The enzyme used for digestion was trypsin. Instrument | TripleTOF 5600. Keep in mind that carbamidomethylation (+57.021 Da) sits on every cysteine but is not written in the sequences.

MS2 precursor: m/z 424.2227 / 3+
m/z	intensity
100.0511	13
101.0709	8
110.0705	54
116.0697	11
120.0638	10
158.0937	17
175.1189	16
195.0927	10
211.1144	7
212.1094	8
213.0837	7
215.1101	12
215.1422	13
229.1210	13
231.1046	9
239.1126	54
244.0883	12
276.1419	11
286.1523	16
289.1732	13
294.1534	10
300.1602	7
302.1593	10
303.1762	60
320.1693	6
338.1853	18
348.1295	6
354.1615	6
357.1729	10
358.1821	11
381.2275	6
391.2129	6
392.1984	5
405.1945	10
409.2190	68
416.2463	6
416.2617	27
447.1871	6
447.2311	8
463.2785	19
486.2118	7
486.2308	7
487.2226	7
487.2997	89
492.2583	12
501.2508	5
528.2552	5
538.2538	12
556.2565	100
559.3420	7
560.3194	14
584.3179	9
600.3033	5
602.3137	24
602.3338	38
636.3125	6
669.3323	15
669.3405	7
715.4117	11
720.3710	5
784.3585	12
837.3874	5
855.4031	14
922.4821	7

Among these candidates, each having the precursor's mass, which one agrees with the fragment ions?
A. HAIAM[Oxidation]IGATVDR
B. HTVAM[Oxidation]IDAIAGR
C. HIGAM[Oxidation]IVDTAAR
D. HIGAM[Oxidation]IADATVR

Answer: B
Series b and y, matched ions: 1 for A, 13 for B, 2 for C and 2 for D.

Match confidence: 0.99
Fragment assignments: 110.0705 H immonium; 158.0937 y(1)-NH3; 175.1189 y(1); 215.1101 y(2)-NH3; 239.1126 b(2); 286.1523 y(3)-NH3; 303.1762 y(3); 320.1693 b(3)-H2O; 338.1853 b(3); 381.2275 a(4); 391.2129 b(4)-H2O; 409.2190 b(4); 416.2617 y(4); 487.2997 y(5); 492.2583 b(5)-CH4SO; 538.2538 b(5)-H2O; 556.2565 b(5); 584.3179 y(6)-H2O; 602.3338 y(6); 669.3405 b(6); 715.4117 y(7); 720.3710 b(7)-CH4SO; 784.3585 b(7); 837.3874 b(8)-H2O; 855.4031 b(8)